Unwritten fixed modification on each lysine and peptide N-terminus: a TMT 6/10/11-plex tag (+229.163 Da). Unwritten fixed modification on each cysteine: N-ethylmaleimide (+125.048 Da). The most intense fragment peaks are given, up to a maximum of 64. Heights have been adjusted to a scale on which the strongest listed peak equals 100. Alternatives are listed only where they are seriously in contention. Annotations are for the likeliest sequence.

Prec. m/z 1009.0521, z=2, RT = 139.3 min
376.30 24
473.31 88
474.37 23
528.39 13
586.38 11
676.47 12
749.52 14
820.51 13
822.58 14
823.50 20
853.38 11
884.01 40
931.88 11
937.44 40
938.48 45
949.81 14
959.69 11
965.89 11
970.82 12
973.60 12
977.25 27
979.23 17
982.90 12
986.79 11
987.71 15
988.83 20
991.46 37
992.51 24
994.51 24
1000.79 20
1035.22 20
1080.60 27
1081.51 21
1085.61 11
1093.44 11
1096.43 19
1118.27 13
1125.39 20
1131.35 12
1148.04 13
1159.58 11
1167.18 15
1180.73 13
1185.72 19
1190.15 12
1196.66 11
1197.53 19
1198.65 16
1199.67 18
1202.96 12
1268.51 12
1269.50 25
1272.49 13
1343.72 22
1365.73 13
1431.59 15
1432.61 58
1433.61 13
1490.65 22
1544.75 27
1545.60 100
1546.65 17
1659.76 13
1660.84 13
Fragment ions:
376.30 → y1+ +K
473.31 → y2+ +P
586.38 → y3+ +L
749.52 → y4+ +Y
820.51 → y5+ +A
1080.60 → y7+ +ME
1659.76 → y12+
528.39 → b3+ +QGL
822.58 → b5+ +FF
937.44 → b6+ +D
1197.53 → b8+ +ME
1268.51 → b9+ +A
1431.59 → b10+ +Y
1544.75 → b11+ +L
474.37 → y2+ iso1
1081.51 → y7+ iso1
1198.65 → b8+ iso1
1660.84 → y12+ iso1
Interpretation: QGLFFDMEAYLPK 0.99
Molecular formula: C90[13C]8H147N17[15N]2O24S; Theoretical neutral mass: 2016.0796 Da; Error: +5.0 ppm; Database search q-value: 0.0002; Protein: Transmembrane protein 120A (Tmem120a, Q8C1E7); Location: 91-103; Precursor neutral mass: 2016.090 Da

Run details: Organism of origin: Mus musculus. Proteins were digested with trypsin. Spectra were acquired by CID fragmentation; the instrument was LTQ Orbitrap Velos. Fragments were measured at unit resolution, so match them within 0.5 m/z.